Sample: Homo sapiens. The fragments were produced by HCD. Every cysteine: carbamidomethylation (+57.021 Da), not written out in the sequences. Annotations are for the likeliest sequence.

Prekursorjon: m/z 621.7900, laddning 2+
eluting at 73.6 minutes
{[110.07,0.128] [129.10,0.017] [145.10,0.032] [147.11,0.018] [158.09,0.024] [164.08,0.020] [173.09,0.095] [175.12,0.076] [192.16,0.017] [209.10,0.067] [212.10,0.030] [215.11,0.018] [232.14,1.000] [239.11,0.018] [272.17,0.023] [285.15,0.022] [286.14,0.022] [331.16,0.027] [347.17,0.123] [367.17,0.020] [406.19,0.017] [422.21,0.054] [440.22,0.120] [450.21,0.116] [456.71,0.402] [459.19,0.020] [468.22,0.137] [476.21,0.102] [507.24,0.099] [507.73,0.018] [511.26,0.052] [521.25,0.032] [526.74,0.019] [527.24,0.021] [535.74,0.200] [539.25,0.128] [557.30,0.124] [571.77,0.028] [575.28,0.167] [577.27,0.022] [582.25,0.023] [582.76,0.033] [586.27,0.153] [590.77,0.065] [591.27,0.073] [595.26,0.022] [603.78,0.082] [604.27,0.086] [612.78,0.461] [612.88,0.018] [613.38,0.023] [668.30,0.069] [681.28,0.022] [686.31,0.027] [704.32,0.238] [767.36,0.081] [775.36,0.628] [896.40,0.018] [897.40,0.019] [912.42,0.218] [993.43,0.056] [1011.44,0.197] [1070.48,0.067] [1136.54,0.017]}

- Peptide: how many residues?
  12 residues in total.

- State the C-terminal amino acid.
  Arginine, R.

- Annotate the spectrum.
  y(1) +R 175.12; y(2) +G 232.14; y(3) +D 347.17; y(4) +E 476.21; y(5) +V 575.28; y(6) +Q[Deamidated] 704.32; y(7) +A 775.36; y(8) +H 912.42; y(8)^2 456.71; y(9)^2 +T 507.24; y(10) +G 1070.48; y(10)^2 535.74; y(11)^2 +T 586.27; b(2) +AT 173.09; b(4) +GT 331.16; b(5) +H 468.22; b(6) +A 539.25; b(7) +Q[Deamidated] 668.30; b(8) +V 767.36; b(9) +E 896.40; b(10) +D 1011.44; y(1)-NH3 158.09; y(2)-NH3 215.11; y(4)-NH3 459.19; y(6)-H2O 686.31; y(10)-H2O^2 526.74; y(10)-NH3^2 527.24; y(11)-H2O^2 577.27; b(3)-H2O 212.10; b(5)-H2O 450.21; b(6)-H2O 521.25; b(10)-H2O 993.43; a(2) 145.10; a(5) 440.22; a(6) 511.26; p-H2O^2 612.78; int HA 209.10; int TH 239.11; int GTHA 367.17; Imm-H 110.07; b(9) 13C 897.40

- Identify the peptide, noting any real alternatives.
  {"ATGTHAQ[Deamidated]VEDGR": "confident, 99%"}

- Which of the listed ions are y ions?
  y1, y2, y3, y4, y5, y6, y7, y8, y9, y10 and y11.

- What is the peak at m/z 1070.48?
  The ion observed at m/z 1070.48 is y(10). It represents the last 10 residues (GTHAQVEDGR), charge 1+.